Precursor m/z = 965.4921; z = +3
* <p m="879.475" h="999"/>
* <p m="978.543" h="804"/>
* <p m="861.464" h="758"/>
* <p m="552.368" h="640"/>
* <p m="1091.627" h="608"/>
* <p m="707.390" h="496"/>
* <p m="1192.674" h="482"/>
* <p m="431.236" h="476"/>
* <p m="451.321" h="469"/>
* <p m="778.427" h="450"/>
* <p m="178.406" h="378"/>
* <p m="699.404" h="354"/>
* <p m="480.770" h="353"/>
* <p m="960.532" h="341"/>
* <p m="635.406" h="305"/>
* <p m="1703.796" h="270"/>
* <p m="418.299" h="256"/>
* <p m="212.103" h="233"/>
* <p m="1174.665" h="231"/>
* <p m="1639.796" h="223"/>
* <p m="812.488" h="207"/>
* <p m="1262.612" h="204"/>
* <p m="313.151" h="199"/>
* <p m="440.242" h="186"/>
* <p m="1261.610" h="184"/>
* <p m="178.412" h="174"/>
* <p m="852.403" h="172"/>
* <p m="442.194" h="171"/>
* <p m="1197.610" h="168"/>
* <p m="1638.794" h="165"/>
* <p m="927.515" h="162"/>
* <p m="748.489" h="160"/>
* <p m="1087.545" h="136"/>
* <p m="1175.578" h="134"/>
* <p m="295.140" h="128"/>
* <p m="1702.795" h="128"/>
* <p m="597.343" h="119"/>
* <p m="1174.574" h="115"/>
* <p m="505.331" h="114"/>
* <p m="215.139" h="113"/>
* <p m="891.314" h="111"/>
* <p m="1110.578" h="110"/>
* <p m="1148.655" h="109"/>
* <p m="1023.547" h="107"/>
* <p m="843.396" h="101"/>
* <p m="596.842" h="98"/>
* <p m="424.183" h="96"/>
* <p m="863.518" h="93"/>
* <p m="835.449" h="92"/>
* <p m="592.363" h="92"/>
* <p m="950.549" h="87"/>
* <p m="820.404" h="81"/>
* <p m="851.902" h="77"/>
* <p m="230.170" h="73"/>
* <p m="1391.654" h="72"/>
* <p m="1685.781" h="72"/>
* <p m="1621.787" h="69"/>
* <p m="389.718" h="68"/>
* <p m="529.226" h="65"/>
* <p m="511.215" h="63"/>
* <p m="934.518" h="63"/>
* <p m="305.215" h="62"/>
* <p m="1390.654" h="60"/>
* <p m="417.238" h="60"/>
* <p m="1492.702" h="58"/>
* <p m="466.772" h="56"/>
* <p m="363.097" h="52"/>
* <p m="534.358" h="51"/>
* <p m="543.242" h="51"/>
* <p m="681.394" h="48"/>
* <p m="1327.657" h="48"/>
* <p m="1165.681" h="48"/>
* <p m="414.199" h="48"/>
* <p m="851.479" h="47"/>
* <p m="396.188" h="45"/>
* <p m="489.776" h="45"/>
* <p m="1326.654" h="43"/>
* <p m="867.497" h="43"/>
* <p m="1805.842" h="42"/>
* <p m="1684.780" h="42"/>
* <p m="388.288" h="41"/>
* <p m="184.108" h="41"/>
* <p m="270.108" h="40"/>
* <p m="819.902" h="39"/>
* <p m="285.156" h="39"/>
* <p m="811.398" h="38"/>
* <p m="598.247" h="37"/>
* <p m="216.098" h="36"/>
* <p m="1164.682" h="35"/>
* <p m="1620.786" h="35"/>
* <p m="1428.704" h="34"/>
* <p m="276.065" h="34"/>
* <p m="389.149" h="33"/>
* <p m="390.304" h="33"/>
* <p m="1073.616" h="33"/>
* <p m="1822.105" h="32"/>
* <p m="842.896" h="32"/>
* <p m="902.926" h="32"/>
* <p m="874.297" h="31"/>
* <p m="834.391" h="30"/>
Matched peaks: 451.321 is y1+; 552.368 is y2+; 699.404 is y3+; 812.488 is y4+; 927.515 is y5+; 1087.545 is y6+; 1174.574 is y7+; 1261.610 is y8+; 1390.654 is y9+; 1702.795 is y12+; 851.902 is y12++; 418.299 is b1+; 505.331 is b2+; 592.363 is b3+; 707.390 is b4+; 778.427 is b5+; 879.475 is b6+; 978.543 is b7+; 1091.627 is b8+; 1192.674 is b9+; 534.358 is y2-H2O+; 635.406 is y3-CH4SO+; 681.394 is y3-H2O+; 748.489 is y4-CH4SO+; 863.518 is y5-CH4SO+; 1023.547 is y6-CH4SO+; 1110.578 is y7-CH4SO+; 1197.610 is y8-CH4SO+; 1326.654 is y9-CH4SO+; 1638.794 is y12-CH4SO+; 1684.780 is y12-H2O+; 1685.781 is y12-NH3+; 819.902 is y12-CH4SO++; 842.896 is y12-H2O++; 843.396 is y12-NH3++; 861.464 is b6-H2O+; 960.532 is b7-H2O+; 1073.616 is b8-H2O+; 1174.665 is b9-H2O+; 390.304 is a1+; 851.479 is a6+; 950.549 is a7+; 1164.682 is a9+; 184.108 is int(PN-CO); 212.103 is int(PN); 215.139 is int(LT); 216.098 is int(NT); 276.065 is int(C[Carbamidomethyl]D); 295.140 is int(TPN-H2O); 313.151 is int(TPN); 363.097 is int(SC[Carbamidomethyl]D); 389.149 is int(C[Carbamidomethyl]DL); 414.199 is int(TPNT); 442.194 is int(PNTE); 529.226 is int(PNTES); 305.215 is whole tag; 1165.681 is a9+ iso1; 1175.578 is y7+ iso1; 1262.612 is y8+ iso1; 1327.657 is y9-CH4SO+ iso1; 1391.654 is y9+ iso1; 1639.796 is y12-CH4SO+ iso1
Top candidate: [TMTpro]-LSSDATVLTPNTESSC[Carbamidomethyl]DLM[Oxidation]TK[TMTpro]
ID confidence: secure
Also possible: none
PTMs: a TMTpro tag on the N-terminus, carbamidomethylation on C16, oxidation on M19 and a TMTpro tag on K21
Elemental formula: C108[13C]14H206N26[15N]4O45S2
Mass error: -0.0 ppm
Protein: AP-1 complex-associated regulatory protein (AP1AR, Q63HQ0)
Location: 173-193
Taxon: Homo sapiens
Observed mass: 2893.454 Da

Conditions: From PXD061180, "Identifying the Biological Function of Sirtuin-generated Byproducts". The sample was obtained from Homo sapiens. Experimental condition: strain: HCT116; material: cell lysate; extract: soluble fraction after 48-58 °C heat gradient; multiplexed treatments: water control, O-acetyl-ADP-ribose, ADP-ribose, nicotinamide, NAD, AMP (1 mM each). Proteolysis was carried out with trypsin. The measurements used Orbitrap Fusion Lumos as the mass spectrometer and HCD for fragmentation.